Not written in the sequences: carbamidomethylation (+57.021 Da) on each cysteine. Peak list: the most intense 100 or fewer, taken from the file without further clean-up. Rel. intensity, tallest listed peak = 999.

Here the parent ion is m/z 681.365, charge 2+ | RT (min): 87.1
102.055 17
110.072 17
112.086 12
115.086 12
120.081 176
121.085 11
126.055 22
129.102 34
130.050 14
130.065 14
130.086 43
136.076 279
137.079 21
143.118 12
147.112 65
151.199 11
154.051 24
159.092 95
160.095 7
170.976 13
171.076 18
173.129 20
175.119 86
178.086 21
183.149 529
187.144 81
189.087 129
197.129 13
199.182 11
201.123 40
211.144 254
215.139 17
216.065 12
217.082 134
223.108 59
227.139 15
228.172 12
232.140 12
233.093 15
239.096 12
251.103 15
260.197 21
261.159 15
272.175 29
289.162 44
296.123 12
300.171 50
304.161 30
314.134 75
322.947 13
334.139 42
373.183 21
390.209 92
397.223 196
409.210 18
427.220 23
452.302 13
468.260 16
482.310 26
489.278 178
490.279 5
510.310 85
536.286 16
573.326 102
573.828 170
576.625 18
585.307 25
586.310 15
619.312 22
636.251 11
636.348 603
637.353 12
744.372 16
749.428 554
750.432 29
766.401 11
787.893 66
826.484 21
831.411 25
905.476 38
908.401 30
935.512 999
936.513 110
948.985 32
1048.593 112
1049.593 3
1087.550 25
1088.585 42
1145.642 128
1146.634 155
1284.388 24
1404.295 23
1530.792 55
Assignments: 175.12 y1 +R, 232.14 y2 +G, 289.16 y3 +G, 390.21 y4 +T, 489.28 y5 +V, 636.35 y6 +F, 749.43 y7 +L, 935.51 y8 +W, 468.26 y8 2+, 1048.59 y9 +I, 1145.64 y10 +P, 573.33 y10 2+, 217.08 b2 +SE, 314.13 b3 +P, 427.22 b4 +I, 373.18 y4-NH3, 296.12 b3-H2O, 409.21 b4-H2O, 189.09 a2, 173.13 internal-VT-CO, 183.15 internal-PI-CO, 201.12 internal-VT, 211.14 internal-PI, 261.16 internal-LF, 272.18 internal-IW-CO, 300.17 internal-IW, 397.22 internal-PIW, 510.31 internal-PIWL, 102.06 imm. E, 112.09 imm. R-NH3, 120.08 imm. F, 159.09 imm. W, 121.09 imm. F isotope, 160.10 imm. W isotope, 490.28 y5 isotope, 637.35 y6 isotope, 750.43 y7 isotope, 936.51 y8 isotope, 1049.59 y9 isotope
Peptide: SEPIWLFVTGGR
Posterior probability: 99%
Other possibilities: none
Mods: none
Molecular formula: C64H96N16O17
Bonds covered: 10 of 11
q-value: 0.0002

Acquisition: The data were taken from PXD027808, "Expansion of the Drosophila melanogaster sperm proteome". The sample was prepared from Drosophila melanogaster. Cleavage enzyme: trypsin. The spectra were recorded on Q Exactive.